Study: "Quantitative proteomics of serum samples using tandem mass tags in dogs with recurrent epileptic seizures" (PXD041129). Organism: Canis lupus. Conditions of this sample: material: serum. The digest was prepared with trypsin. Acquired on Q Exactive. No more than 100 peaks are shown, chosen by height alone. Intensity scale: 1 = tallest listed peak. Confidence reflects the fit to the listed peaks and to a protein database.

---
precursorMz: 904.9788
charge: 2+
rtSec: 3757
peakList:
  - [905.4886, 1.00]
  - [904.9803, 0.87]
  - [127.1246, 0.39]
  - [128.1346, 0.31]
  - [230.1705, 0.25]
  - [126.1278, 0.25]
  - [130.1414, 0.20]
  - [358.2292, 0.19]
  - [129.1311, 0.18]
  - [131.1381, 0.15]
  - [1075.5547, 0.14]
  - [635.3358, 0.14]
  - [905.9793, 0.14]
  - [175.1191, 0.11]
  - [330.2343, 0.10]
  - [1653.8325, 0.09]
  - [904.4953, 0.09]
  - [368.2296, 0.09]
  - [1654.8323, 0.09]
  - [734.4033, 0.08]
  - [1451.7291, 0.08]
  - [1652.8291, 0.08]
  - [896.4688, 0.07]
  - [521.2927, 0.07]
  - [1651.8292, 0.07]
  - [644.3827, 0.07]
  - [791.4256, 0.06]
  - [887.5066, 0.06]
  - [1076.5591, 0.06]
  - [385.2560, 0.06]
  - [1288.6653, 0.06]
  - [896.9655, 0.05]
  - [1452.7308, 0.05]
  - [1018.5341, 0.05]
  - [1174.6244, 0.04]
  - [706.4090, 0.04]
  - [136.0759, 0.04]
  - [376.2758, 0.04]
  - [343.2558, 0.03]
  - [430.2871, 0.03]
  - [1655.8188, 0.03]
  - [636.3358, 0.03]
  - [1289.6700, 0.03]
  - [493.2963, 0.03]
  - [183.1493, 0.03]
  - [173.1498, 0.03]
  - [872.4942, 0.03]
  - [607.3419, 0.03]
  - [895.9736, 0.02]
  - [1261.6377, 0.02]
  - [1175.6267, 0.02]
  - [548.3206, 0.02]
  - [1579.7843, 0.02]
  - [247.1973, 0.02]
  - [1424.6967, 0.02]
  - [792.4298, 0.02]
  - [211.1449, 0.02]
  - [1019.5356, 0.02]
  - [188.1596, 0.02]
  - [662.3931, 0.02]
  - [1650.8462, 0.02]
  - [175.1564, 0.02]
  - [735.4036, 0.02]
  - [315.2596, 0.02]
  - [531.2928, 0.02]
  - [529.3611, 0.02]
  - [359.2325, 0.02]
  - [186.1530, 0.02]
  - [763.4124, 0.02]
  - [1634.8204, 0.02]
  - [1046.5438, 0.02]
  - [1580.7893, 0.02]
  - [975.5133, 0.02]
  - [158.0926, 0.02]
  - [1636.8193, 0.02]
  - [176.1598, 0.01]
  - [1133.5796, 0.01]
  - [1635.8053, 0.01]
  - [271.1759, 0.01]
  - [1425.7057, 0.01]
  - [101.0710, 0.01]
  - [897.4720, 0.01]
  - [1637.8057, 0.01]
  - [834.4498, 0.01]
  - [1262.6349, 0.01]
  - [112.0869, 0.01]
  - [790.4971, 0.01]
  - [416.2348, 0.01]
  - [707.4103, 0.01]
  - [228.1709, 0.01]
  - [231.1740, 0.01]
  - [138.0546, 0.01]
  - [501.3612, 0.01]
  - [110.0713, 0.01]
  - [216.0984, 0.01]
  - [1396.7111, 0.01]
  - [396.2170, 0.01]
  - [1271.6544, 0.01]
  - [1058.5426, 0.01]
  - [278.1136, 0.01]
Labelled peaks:
* 175.1191 = y1 +R
* 385.2560 = y3 +PL
* 548.3206 = y4 +Y
* 763.4124 = y6 +SQ
* 834.4498 = y7 +A
* 1018.5341 = y9 +PS
* 1075.5547 = y10 +G
* 1174.6244 = y11 +V
* 1288.6653 = y12 +N
* 1451.7291 = y13 +Y
* 358.2292 = b1 +[+229.1629]-Q
* 521.2927 = b2 +Y
* 635.3358 = b3 +N
* 734.4033 = b4 +V
* 791.4256 = b5 +G
* 975.5133 = b7 +PS
* 1046.5438 = b8 +A
* 1133.5796 = b9 +S
* 1261.6377 = b10 +Q
* 1424.6967 = b11 +Y
* 158.0926 = y1-NH3
* 271.1759 = y2-NH3
* 368.2296 = y3-NH3
* 531.2928 = y4-NH3
* 330.2343 = a1
* 493.2963 = a2
* 607.3419 = a3
* 706.4090 = a4
* 1396.7111 = a11
* 895.9736 = precursor-H2O^2
* 896.4688 = precursor-NH3^2
* 904.9803 = precursor^2
* 183.1493 = int(PL-CO)
* 211.1449 = int(PL)
* 216.0984 = int(SQ)
* 278.1136 = int(YN)
* 101.0710 = imm Q
* 112.0869 = imm R-NH3
* 136.0759 = imm Y
* 230.1705 = tag ion
* 126.1278 = tag reporter
* 127.1246 = tag reporter
* 128.1346 = tag reporter
* 129.1311 = tag reporter
* 130.1414 = tag reporter
* 131.1381 = tag reporter
* 231.1740 = tag ion iso1
* 359.2325 = b1 iso1
* 636.3358 = b3 iso1
* 707.4103 = a4 iso1
* 735.4036 = b4 iso1
* 792.4298 = b5 iso1
* 896.9655 = precursor-NH3^2 iso1
* 897.4720 = precursor-NH3^2 iso2
* 905.4886 = precursor^2 iso1
* 1019.5356 = y9 iso1
* 1076.5591 = y10 iso1
* 1175.6267 = y11 iso1
* 1262.6349 = b10 iso1
* 1289.6700 = y12 iso1
* 1425.7057 = b11 iso1
* 1452.7308 = y13 iso1
Likeliest peptide: [+229.1629]-QYNVGPSASQYPLR
Estimated confidence: 0.99
Theoretical neutral mass: 1807.9420 Da
Precursor mass error: +0.6 ppm
Intensity explained: 82%
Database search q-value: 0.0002
Precursor neutral mass: 1807.943 Da